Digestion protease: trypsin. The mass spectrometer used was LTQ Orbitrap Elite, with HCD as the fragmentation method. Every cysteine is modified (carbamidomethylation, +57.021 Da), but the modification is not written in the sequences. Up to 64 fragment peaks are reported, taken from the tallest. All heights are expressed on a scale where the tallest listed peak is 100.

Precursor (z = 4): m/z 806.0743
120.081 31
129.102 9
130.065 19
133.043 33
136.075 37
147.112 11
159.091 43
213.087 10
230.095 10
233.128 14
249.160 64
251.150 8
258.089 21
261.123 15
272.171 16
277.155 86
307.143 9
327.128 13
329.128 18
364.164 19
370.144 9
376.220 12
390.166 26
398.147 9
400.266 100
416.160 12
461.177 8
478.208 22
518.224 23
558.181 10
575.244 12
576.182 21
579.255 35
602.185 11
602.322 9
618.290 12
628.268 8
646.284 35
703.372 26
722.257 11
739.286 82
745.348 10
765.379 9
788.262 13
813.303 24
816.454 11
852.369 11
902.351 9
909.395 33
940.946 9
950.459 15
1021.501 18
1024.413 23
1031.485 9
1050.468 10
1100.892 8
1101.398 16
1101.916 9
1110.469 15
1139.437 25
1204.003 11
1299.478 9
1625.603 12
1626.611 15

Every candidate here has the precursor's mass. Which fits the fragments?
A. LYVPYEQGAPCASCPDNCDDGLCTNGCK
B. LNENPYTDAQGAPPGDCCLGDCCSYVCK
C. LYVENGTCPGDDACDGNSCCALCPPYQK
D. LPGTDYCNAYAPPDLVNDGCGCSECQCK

A fits best.

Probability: 0.99
Fragment assignments: y1-H2O at 129.102, Imm-C(cam) at 133.043, Imm-Y at 136.075, y1 at 147.112, int(PD) at 213.087, int(PC-CO) at 230.095, int(PY-CO) at 233.128, a2 at 249.160, int(PC) at 258.089, int(PY) at 261.123, b2 at 277.155, y2 at 307.143, int(PDN) at 327.128, int(APC) at 329.128, y3 at 364.164, y6++ at 370.144, b3 at 376.220, int(PYE) at 390.166, int(PCAS) at 416.160, y4-NH3 at 461.177, y4 at 478.208, int(PYEQ) at 518.224, int(PYEQG) at 575.244, y5 at 579.255, int(PDNCD) at 602.185, int(PYEQGA) at 646.284, y6-NH3 at 722.257, y6 at 739.286, b6 at 765.379, y14++ at 813.303, y7 at 852.369, y8 at 909.395, b8 at 950.459, b9 at 1021.501, y9 at 1024.413, y19++ at 1100.892, y19++ M+1 at 1101.398, y10 at 1139.437, y11 at 1299.478, y14 at 1625.603, y14 M+1 at 1626.611